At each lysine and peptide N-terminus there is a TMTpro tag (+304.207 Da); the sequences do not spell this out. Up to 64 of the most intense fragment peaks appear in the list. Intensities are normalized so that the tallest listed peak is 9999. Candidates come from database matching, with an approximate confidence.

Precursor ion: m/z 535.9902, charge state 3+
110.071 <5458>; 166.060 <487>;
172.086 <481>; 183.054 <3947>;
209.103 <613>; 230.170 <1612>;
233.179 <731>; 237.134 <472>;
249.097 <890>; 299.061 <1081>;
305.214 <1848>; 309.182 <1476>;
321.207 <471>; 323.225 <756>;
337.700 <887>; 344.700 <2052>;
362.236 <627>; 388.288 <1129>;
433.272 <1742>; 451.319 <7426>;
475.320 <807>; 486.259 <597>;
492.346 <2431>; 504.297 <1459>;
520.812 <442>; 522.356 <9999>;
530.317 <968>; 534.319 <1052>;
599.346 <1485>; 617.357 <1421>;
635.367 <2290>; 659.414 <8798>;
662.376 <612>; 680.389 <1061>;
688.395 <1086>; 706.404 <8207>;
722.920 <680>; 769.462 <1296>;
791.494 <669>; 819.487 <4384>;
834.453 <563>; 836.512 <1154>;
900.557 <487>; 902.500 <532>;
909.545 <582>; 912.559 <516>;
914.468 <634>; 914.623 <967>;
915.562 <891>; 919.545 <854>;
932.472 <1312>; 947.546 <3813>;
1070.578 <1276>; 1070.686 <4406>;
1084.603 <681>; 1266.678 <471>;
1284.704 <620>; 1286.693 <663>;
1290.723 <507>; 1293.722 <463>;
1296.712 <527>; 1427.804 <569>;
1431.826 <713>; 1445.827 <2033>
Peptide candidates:
  QTTALQHAK, high
Chemical formula: C58[13C]14H122N16[15N]4O20; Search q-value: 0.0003; Protein match: Nebulin (Neb, A0A571BF58); Position in protein: 5936-5944; Neutral mass: 1604.949 Da; Residues whose order the peaks leave open: none
Identified fragments:
mz,ion
110.071,imm. H
209.103,int HA
305.214,cleaved tag
433.272,b1
451.319,y1
522.356,y2
530.317,prec-NH3 3+
534.319,b2
617.357,b3-H2O
635.367,b3
659.414,y3
688.395,b4-H2O
706.404,b4
769.462,y4-H2O
791.494,a5
819.487,b5
900.557,y5
919.545,a6
947.546,b6
1084.603,b7

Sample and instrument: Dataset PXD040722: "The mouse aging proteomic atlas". The material is from Mus musculus. Protease for the digest: trypsin. For these measurements the instrument was Orbitrap Fusion Lumos.